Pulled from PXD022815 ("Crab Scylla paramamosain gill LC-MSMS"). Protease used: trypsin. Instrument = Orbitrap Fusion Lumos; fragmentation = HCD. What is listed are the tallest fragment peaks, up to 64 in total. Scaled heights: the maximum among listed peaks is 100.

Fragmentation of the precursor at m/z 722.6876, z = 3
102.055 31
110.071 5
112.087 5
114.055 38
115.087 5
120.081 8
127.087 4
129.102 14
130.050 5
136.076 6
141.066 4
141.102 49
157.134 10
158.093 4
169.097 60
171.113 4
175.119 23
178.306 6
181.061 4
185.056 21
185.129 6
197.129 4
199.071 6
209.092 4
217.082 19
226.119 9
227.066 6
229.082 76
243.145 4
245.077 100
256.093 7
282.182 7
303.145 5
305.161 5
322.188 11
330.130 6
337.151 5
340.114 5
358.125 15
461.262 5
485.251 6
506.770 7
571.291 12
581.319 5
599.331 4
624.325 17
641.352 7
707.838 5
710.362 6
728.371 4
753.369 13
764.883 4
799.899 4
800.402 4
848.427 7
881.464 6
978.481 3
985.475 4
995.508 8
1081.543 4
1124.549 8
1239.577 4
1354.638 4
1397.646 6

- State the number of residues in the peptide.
  A total of 18 residues.

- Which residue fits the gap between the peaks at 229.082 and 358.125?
  The gap comes to 129.043. The residue that fits is glutamate (E), residue mass 129.043.

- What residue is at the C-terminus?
  R (arginine).

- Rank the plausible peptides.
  {"(ac)-ADEIPALGTDENKEYRFR": 0.99}

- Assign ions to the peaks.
  175.119 [y1], 322.188 [y2], 641.352 [y4], 506.770 [y7++], 571.291 [y8++], 707.838 [y11++], 799.899 [y13++], 848.427 [y14++], 114.055 [b1], 229.082 [b2], 358.125 [b3], 158.093 [y1-NH3], 305.161 [y2-NH3], 461.262 [y3-NH3], 624.325 [y4-NH3], 753.369 [y5-NH3], 881.464 [y6-NH3], 995.508 [y7-NH3], 1124.549 [y8-NH3], 1239.577 [y9-NH3], 1397.646 [y11-NH3], 340.114 [b3-H2O], 330.130 [a3], 141.102 [internal PA-CO], 157.134 [internal AL-CO], 169.097 [internal PA], 171.113 [internal LG], 185.129 [internal AL], 199.071 [internal TD-H2O], 217.082 [internal TD], 227.066 [internal DE-H2O], 243.145 [internal NK], 245.077 [internal DE], 282.182 [internal IPA], 102.055 [E immonium], 112.087 [R-NH3 immonium], 120.081 [F immonium], 136.076 [Y immonium], 800.402 [y13++ isotope]

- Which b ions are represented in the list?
  b1, b2 and b3.